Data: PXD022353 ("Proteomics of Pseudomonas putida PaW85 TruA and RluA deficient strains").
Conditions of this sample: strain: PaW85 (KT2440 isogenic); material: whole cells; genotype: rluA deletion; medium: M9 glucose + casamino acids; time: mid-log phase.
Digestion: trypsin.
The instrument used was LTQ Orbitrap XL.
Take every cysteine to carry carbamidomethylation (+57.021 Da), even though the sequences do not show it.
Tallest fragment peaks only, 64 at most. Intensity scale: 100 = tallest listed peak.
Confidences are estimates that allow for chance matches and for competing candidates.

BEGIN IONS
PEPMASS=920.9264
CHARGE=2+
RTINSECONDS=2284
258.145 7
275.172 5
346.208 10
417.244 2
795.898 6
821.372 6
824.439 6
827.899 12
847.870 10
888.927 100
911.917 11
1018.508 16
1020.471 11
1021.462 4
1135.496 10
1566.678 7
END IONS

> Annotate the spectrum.
275.172  y2 +QK
346.208  y3 +A
417.244  y4 +A
821.372  y8
827.899  y15++
1020.471  b9
1135.496  b10 +D
1566.678  b15
847.870  b16++ +Q
258.145  y2-NH3
795.898  y15-CH4SO++
888.927  prec-CH4SO++
911.917  prec-H2O++

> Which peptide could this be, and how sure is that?
ADEAYRKADDAM[Oxidation]AAAQK
Chance of being right: 0.90
Competing matches: n/a

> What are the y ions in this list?
y2, y3, y4, y8 and y15.

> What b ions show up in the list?
b9, b10, b15 and b16.

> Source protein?
Major outer membrane lipoprotein (oprI, Q88KG8), residues 45 to 61.

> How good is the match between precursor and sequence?
Calculated m/z: 920.9283; error: -2.1 ppm.